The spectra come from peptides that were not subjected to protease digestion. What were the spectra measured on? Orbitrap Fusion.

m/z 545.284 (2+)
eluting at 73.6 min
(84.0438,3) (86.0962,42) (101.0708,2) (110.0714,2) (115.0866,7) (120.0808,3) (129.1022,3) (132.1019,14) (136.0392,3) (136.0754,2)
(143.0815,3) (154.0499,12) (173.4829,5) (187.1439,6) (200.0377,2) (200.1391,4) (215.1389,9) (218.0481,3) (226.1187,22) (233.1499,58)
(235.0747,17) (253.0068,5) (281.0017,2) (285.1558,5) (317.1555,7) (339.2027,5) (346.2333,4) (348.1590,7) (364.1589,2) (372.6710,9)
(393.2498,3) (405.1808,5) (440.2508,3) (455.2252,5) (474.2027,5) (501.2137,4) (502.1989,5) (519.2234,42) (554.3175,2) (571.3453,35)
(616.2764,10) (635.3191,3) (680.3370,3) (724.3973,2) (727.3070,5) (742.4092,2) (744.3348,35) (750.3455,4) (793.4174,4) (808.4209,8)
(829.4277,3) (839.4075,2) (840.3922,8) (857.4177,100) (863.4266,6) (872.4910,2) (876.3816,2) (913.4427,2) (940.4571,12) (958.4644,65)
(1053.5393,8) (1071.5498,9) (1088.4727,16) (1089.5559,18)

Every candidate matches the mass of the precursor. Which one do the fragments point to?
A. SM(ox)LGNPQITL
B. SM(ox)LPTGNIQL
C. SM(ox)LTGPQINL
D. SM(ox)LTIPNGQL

Selected: A, SM(ox)LGNPQITL. Count of matched b and y ions: 13 for A, 5 for B, 5 for C and 5 for D.

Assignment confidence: 99%
Annotation:
ion	m/z
b8	857.4177
b9	958.4644
y2	233.1499
b5	519.2234
imm L/I	86.0962
b7	744.3348
y5	571.3453
internal PQ	226.1187
parent	1089.5559
b2	235.0747
y1	132.1019
b9-H2O	940.4571
b6	616.2764
y2-H2O	215.1389
b8-NH3	840.3922
b3	348.1590
internal PQI	339.2027
internal LGN	285.1558
b7-NH3	727.3070
b4	405.1808
b5-NH3	502.1989
b5-CH4SO	455.2252
y3	346.2333
b5-H2O	501.2137
b8-CH4SO	793.4174
internal PQIT	440.2508
imm Q-NH3	84.0438
a8	829.4277
b7-CH4SO	680.3370
b8-H2O	839.4075
y7-H2O	724.3973
imm Q	101.0708
y7	742.4092
y5-NH3	554.3175